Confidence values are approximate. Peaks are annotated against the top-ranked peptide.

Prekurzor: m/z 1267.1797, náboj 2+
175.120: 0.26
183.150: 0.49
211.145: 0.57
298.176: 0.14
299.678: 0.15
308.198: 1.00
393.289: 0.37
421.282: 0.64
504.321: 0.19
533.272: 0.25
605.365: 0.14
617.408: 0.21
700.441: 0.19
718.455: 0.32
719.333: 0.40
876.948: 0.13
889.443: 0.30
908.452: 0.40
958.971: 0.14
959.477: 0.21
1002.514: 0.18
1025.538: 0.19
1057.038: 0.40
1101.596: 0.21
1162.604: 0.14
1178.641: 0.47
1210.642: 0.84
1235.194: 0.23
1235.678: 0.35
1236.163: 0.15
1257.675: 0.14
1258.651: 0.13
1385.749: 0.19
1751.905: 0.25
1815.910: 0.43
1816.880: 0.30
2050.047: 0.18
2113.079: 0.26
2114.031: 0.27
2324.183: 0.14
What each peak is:
- y1 +R, 175.120
- y5, 533.272
- y7 +GE, 719.333
- y9 +AV, 889.443
- y10 +I, 1002.514
- y11 +V, 1101.596
- y13 +GV, 1257.675
- y15 +GA, 1385.749
- y19, 1815.910
- y19++, 908.452
- y20++ +T, 958.971
- y22 +PV, 2113.079
- y22++, 1057.038
- y25++ +PPL, 1210.642
- b2 +LP, 211.145
- b3 +P, 308.198
- b4 +L, 421.282
- b6 +PV, 617.408
- b7 +T, 718.455
- y19-CH4SO, 1751.905
- y25-CH4SO++, 1178.641
- b7-H2O, 700.441
- a2, 183.150
- a4, 393.289
- precursor-NH3++, 1258.651
- int. PVT, 298.176
- int. PPLPV, 504.321
- int. PPLPVT, 605.365
- y20++ 13C, 959.477
Best hit: LPPLPVTPGM(ox)EGAGVVIAVGEGVSDR (confident, 99%)
Modified residues: oxidation on M10
Formula: C111H185N29O36S
Calculated monoisotopic mass: 2532.3258 Da
Precursor mass error: +7.5 ppm
Intensity explained: 81%
Protein: Synaptic vesicle membrane protein VAT-1 homolog (VAT1, Q99536)
Residues: 103-128
Species: Homo sapiens
Measured neutral mass: 2532.345 Da

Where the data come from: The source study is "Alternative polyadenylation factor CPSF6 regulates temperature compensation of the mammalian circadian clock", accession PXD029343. The material is from Homo sapiens. The study asks how knockdown of the polyadenylation factor CPSF6 alters temperature compensation of the circadian clock in human U-2 OS cells. Control (non-silencing shRNA) and CPSF6 knockdown cells were grown at 32, 37 and 39 °C in four replicates each. Proteomes were compared alongside 3′-end RNA-seq. Conditions of this sample: strain: U-2 OS; material: cells. Protease for the digest: trypsin. Tandem mass spectra were obtained on Q Exactive HF by means of HCD fragmentation.